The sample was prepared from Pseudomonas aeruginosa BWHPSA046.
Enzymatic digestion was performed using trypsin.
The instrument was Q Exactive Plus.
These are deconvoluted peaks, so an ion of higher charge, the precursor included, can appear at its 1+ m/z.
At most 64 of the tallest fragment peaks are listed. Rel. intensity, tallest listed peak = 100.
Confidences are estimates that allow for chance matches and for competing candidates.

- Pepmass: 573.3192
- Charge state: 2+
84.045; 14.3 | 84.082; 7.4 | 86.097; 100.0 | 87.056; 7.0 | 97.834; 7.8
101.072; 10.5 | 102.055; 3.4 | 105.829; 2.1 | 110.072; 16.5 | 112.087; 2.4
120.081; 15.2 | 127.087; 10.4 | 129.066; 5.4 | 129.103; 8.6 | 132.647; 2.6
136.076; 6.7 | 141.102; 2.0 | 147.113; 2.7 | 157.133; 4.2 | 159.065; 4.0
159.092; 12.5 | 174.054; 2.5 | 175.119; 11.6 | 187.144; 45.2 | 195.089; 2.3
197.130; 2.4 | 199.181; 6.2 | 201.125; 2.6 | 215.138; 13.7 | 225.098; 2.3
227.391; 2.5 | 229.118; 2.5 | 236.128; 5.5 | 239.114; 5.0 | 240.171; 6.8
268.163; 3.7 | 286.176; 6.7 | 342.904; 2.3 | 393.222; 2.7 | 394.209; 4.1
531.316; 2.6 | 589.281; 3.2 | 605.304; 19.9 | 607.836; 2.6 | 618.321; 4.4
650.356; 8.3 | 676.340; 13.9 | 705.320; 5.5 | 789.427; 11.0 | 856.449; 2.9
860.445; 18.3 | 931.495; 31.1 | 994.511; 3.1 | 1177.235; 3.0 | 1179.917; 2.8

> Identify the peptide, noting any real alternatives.
TIAALAPDFAR - 0.99

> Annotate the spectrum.
* 86.097 = immonium L/I
* 112.087 = immonium R-NH3
* 120.081 = immonium F
* 175.119 = y1
* 187.144 = a2
* 197.130 = b2-H2O
* 215.138 = b2
* 268.163 = b3-H2O
* 286.176 = b3
* 393.222 = y3
* 605.304 = y5
* 676.340 = y6
* 789.427 = y7
* 931.495 = y9

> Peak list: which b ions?
b2 and b3.

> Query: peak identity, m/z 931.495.
m/z 931.495 is labelled y9, which refers to the last 9 residues (AALAPDFAR), charge 1+.

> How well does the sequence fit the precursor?
The m/z should be 573.3193 in theory, so the error is -0.2 ppm.

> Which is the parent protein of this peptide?
Uncharacterized isomerase PA2770 (PA2770, Q9I073), residues 155 to 165.